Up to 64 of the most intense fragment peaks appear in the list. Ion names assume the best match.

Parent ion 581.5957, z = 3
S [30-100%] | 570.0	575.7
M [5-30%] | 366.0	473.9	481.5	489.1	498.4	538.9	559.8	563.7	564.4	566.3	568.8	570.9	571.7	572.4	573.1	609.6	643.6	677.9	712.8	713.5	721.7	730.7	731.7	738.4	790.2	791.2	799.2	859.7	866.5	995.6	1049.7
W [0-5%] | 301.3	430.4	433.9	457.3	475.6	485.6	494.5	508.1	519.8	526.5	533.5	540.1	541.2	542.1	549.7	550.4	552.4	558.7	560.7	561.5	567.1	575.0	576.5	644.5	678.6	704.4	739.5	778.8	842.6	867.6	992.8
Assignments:
* 301.3 = y3 +PGK
* 457.3 = y4 +R
* 366.0 = y6(2+) +SW
* 430.4 = y7(2+) +E
* 609.6 = y10(2+) +TEQ
* 677.9 = y11(2+) +H
* 538.9 = y14(3+) +GDS
* 799.2 = b14(2+)
* 481.5 = y12(3+) or b12(3+)
* 643.6 = y5 or b11(2+)
* 721.7 = b12(2+) or y12(2+)
* 575.7 = p-18(3+)
Candidates, best first:
1. EGDSHTEQESWRPGK, very strong
Modified residues: none
Elemental formula: C72H107N23O28
Monoisotopic mass: 1741.7656 Da
Bonds covered: 8 of 14
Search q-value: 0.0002
Residues whose order the peaks leave open: G2-S4, T6-Q8, S10-W11, P13-G14

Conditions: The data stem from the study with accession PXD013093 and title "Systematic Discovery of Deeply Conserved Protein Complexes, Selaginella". The sample was obtained from Selaginella moellendorffii. The protease used was trypsin. Spectra were acquired on Orbitrap Fusion Lumos. Fragment m/z values are accurate only to about 0.5.